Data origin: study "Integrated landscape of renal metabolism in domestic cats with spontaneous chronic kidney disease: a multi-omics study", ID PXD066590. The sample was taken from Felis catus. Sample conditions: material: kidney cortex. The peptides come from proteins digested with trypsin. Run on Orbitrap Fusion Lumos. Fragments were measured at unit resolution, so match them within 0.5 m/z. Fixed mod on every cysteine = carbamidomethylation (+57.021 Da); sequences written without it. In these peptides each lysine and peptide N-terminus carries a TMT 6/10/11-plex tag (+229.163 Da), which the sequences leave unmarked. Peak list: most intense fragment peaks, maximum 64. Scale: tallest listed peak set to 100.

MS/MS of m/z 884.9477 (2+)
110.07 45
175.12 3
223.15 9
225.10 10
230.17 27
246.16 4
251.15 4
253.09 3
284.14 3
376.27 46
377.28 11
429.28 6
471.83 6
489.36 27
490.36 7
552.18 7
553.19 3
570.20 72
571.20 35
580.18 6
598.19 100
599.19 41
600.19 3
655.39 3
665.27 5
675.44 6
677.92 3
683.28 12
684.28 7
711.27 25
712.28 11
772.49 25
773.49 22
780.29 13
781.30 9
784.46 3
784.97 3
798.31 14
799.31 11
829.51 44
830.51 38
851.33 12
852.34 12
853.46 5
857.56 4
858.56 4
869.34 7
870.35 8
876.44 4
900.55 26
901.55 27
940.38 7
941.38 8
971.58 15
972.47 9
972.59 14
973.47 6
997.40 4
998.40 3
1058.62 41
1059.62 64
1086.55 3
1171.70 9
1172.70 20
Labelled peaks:
y1 +R	175.12
y2 +A	246.16
y8	772.49
y9 +G	829.51
y12 +GDG	1058.62
y14 +GG	1172.70
b6	711.27
b9 +GDG	940.38
b10 +G	997.40
b17^2+	798.31
y10-NH3	869.34
b6 isotope	712.28
b10 isotope	998.40
First choice: GRGPGGGDGGGSPDLGAR
Match confidence: 90%
Precursor error: -0.4 ppm
Cleavages seen: 6 of 17
Source protein: RING-type E3 ubiquitin transferase (TRIM36, A0ABI7Z792)